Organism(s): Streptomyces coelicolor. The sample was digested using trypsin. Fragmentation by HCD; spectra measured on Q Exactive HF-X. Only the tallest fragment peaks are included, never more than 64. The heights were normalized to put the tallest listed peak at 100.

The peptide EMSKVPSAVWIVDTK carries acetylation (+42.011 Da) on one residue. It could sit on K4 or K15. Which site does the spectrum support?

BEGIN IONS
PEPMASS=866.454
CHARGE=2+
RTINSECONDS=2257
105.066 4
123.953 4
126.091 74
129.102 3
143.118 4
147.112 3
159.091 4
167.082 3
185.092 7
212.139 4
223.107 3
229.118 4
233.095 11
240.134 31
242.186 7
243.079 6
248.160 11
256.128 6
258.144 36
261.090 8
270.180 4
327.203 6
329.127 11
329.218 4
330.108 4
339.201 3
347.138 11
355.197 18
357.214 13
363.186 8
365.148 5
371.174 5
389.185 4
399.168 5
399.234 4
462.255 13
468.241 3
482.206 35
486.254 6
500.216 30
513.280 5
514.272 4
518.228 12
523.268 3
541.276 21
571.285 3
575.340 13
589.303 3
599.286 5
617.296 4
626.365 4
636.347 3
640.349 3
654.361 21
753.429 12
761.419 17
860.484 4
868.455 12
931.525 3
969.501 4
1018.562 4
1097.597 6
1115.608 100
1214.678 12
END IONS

K4 bears the modification, and the peptide is EMSK[Acetyl]VPSAVWIVDTK. K4, not K15, is consistent with y_4 at 462.255, y_6 at 761.419 and y_10 at 1115.608.

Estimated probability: 99%
Explained peaks:
y_10	1115.608
Imm-K(ac)-NH3	126.091
int SK[Acetyl]	258.144
int SK[Acetyl]-H2O	240.134
b_4-H2O	500.216
int PSAVW	541.276
int PSAVWI	654.361
int VPSA	355.197
y_6	761.419
int SK[Acetyl]V	357.214
y_4	462.255
y_5	575.340
b_4	518.228
y_11	1214.678
a_2	233.095
y_2	248.160
b_2	261.090
y_3	363.186
int K[Acetyl]V-CO	242.186
int PS	185.092
b_2-H2O	243.079
int PSA	256.128
y_10-H2O	1097.597
int MSK[Acetyl]-H2O	371.174
b_5-H2O	599.286
y_7	860.484
b_5	617.296
y_9	1018.562
int K[Acetyl]V	270.180
int MSK[Acetyl]	389.185
b_3-H2O	330.108
Imm-W	159.091
Imm-K(ac)	143.118
int SK[Acetyl]V-H2O	339.201
y_8	931.525
a_5	589.303
y_1-H2O	129.102
int PS-H2O	167.082
y_1	147.112